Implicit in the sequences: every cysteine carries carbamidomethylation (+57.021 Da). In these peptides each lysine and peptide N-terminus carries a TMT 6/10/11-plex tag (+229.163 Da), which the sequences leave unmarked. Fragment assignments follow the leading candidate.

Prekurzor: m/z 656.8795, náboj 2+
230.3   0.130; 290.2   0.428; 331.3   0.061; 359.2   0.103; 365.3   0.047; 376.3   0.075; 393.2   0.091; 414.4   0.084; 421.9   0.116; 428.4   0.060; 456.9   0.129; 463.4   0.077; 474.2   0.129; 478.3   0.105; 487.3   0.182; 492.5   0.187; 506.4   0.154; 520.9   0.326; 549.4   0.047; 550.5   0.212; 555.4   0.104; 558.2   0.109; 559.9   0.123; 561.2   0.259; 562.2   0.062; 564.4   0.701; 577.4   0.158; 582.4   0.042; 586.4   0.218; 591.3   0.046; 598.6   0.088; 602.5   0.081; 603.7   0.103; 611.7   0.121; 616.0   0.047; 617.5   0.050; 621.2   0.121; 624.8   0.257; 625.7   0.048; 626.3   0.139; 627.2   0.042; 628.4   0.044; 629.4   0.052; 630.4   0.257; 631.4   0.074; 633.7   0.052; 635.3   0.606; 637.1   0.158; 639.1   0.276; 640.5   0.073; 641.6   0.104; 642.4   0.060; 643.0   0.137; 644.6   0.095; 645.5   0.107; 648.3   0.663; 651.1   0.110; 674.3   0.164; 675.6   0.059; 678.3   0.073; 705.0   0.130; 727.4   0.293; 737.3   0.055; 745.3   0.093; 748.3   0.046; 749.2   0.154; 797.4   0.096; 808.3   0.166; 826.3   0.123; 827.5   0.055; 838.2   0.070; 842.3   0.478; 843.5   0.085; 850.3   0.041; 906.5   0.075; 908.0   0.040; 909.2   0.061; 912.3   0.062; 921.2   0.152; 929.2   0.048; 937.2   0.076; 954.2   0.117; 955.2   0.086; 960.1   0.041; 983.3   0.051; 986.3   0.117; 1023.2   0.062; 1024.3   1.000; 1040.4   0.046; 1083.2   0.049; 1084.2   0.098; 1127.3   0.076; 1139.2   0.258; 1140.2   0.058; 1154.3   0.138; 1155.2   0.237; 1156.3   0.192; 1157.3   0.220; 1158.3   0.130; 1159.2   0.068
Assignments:
a(1)	331.3
b(1)	359.2
y(1)	376.3
y(2)	463.4
b(2)	487.3
a(3)	558.2
y(3)	564.4
b(3)	586.4
parent-H2O^2	648.3
y(4)	727.4
b(4)	749.2
y(5)	826.3
y(5) iso1	827.5
b(5)	850.3
Possible peptides:
1. EQVYTSK (prob. 98%)
Calculated monoisotopic mass: 1311.7440 Da
Intensity explained: 20%
Backbone bonds with an ion: 6 of 6
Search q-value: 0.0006
Measured neutral mass: 1311.744 Da
Order taken from the database: none

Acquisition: Origin (species): Homo sapiens. The sample: run type: fraction series; material: hiPSC-derived pancreatic endocrine cells and adult pancreatic islets (mixed in TMT pool); extract: basic pH reversed-phase peptide fraction. Peptides were produced with trypsin as the protease. For these measurements the instrument was Orbitrap Fusion and fragmentation was done by CID. The fragment scans are low resolution (about ±0.5 m/z).